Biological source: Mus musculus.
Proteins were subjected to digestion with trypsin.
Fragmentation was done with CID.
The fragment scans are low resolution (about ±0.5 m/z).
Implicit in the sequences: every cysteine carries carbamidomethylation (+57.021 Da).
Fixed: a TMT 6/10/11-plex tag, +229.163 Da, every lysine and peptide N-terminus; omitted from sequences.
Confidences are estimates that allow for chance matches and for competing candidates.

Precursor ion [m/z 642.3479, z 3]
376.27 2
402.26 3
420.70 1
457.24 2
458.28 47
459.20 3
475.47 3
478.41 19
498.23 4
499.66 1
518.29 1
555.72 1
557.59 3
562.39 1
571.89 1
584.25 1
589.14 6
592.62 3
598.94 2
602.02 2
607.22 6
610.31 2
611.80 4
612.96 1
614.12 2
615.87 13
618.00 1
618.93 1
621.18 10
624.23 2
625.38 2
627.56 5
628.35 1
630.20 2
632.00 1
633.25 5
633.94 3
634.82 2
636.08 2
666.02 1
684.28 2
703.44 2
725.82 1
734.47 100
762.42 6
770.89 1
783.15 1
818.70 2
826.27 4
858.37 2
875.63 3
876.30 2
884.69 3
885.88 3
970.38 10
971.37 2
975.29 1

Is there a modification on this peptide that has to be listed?
None.

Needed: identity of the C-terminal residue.
Arginine, R.

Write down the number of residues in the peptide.
It has 15 residues.

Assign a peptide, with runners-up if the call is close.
{"LDPERDPAVTAEQVR": 0.99}

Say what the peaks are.
| m/z | ion |
|---|---|
| 734.47 | y13^2 |
| 458.28 | b2 |
| 478.41 | b6^2 |
| 970.38 | y9 |
| 621.18 | y11^2 |
| 762.42 | b12^2 |
| 611.80 | b9^2 |
| 459.20 | b2 iso1 |
| 402.26 | y3 |
| 684.28 | b4 |
| 703.44 | y6 |
| 971.37 | y9 iso1 |

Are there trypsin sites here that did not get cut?
The number of missed sites is 1: after R5.

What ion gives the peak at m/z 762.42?
At m/z 762.42 the ion is b12^2, which denotes the first 12 residues (LDPERDPAVTAE), charge 2+.